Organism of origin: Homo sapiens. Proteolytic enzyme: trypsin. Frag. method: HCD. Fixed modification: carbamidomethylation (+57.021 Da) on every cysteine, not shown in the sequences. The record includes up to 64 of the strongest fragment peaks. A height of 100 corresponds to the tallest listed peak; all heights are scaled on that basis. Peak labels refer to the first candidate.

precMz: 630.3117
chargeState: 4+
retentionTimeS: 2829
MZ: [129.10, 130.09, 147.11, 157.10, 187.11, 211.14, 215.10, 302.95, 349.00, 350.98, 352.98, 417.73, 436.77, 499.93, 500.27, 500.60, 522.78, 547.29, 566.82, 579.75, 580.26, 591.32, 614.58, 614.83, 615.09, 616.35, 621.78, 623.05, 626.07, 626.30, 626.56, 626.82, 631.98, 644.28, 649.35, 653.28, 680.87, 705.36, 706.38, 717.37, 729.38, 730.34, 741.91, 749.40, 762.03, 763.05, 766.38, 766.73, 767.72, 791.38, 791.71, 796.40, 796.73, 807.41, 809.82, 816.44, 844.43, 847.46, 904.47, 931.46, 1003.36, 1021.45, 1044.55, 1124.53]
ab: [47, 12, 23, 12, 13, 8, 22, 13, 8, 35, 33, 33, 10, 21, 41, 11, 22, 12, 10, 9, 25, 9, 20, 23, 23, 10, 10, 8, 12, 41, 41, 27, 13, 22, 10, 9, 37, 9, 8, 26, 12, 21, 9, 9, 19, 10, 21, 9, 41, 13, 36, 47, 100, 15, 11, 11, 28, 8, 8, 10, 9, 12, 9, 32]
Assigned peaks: 129.10 -> y(1)-H2O, 130.09 -> y(1)-NH3, 147.11 -> y(1), 436.77 -> y(8)²⁺, 499.93 -> y(13)³⁺, 566.82 -> y(10)²⁺, 579.75 -> b(10)²⁺, 616.35 -> y(11)²⁺, 644.28 -> b(11)²⁺, 680.87 -> y(12)²⁺, 749.40 -> y(13)²⁺, 791.38 -> b(21)³⁺, 796.40 -> y(21)³⁺, 796.73 -> y(21)³⁺+i, 1021.45 -> b(9)
Candidates:
1. MSDMDRTAIHEVMEQGRVTIAK, 0.90
Molecular formula: C103H176N32O35S3 | Precursor error: +1.5 ppm | Explained intensity: 30% | Bonds covered: 7 of 21 | Protein: DNA replication licensing factor MCM3 (MCM3, P25205) | Location: 414-435 | Precursor neutral mass: 2517.218 Da | Order not shown by the fragments: S2-I9, M13-E14, Q15-A21